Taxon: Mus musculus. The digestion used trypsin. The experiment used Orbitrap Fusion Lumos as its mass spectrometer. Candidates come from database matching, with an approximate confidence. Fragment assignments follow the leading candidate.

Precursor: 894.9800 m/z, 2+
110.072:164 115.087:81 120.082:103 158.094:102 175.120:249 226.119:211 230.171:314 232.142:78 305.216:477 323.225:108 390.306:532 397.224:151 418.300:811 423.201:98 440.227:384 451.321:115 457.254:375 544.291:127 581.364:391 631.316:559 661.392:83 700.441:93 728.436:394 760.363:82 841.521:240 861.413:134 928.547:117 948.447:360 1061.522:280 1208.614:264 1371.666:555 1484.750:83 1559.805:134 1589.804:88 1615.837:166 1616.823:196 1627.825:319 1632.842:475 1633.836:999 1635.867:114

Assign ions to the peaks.
120.082 [Imm-F] | 158.094 [y1-NH3] | 175.120 [y1] | 226.119 [internal PQ] | 232.142 [y2] | 305.216 [whole tag] | 390.306 [a1] | 418.300 [b1] | 440.227 [y4-NH3] | 457.254 [y4] | 544.291 [y5] | 581.364 [b2] | 631.316 [y6] | 700.441 [a3] | 728.436 [b3] | 760.363 [y7] | 841.521 [b4] | 861.413 [y8] | 928.547 [b5] | 948.447 [y9] | 1061.522 [y10] | 1208.614 [y11] | 1371.666 [y12]

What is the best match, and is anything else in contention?
(+304.21)-IYFLSTESSPQGR
Posterior probability: 0.99

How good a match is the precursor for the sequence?
theoretical_mz=894.9762; error=+4.2 ppm.